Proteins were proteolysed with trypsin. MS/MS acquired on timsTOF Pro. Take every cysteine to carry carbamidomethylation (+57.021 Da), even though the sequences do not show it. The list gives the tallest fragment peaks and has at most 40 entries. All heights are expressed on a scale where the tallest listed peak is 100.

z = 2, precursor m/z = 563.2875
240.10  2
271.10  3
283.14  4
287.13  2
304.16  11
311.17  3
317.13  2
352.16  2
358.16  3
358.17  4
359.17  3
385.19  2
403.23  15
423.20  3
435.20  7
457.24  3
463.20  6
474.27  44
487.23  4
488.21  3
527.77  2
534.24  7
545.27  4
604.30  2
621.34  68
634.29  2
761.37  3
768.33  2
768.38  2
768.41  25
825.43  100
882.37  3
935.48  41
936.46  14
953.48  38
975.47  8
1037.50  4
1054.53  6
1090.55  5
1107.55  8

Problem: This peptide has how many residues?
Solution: It contains 10 residues.

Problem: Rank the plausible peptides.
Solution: ATQGFFAVER
Reliability: 0.99

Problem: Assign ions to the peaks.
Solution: y7 at 825.43, y5 at 621.34, y4 at 474.27, y8-H2O at 935.48, y8 at 953.48, y6 at 768.41, y3 at 403.23, y8-NH3 at 936.46, y2 at 304.16, y9 at 1054.53, b3-H2O at 283.14, b4 at 358.17, y9-NH3 at 1037.50, b5-H2O at 487.23, internal GFFA at 423.20, b5-NH3 at 488.21, y5(2+) at 311.17, y4-NH3 at 457.24, b6-H2O at 634.29, y9(2+) at 527.77, y5-NH3 at 604.30, y2-NH3 at 287.13

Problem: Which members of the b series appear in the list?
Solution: b4.

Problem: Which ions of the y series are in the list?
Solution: y2, y3, y4, y5, y6, y7, y8 and y9.